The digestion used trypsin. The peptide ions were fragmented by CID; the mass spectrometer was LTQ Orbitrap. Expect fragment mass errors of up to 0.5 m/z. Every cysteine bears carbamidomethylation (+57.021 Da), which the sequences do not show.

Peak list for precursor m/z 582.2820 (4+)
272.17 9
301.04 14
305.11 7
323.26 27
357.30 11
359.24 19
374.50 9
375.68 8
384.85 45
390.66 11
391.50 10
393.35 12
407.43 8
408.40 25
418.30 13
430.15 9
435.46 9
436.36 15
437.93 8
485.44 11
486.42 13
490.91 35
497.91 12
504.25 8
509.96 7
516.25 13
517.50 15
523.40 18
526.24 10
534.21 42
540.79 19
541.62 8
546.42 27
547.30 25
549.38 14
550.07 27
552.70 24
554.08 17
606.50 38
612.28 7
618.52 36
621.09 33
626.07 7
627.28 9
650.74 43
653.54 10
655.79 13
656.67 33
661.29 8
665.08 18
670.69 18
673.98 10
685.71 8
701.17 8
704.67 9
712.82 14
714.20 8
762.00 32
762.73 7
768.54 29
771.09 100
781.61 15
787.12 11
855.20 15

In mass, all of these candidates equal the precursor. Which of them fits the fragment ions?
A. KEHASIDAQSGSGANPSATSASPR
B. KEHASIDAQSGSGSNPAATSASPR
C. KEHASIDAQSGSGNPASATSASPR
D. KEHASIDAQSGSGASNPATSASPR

Answer: D, KEHASIDAQSGSGASNPATSASPR. For the b and y ions, the match counts are 18 for A, 18 for B, 16 for C and 20 for D.

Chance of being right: 0.99
Ion assignments:
- 771.09: b16(2+)
- 606.50: b12(2+)
- 618.52: y6
- 490.91: b9(2+)
- 762.00: b16-18(2+)
- 768.54: y8-18
- 359.24: y3
- 670.69: b14(2+)
- 781.61: b7
- 855.20: b18(2+)
- 517.50: y5
- 673.98: y15(2+)
- 272.17: y2
- 714.20: b15(2+)
- 626.07: b13-18(2+)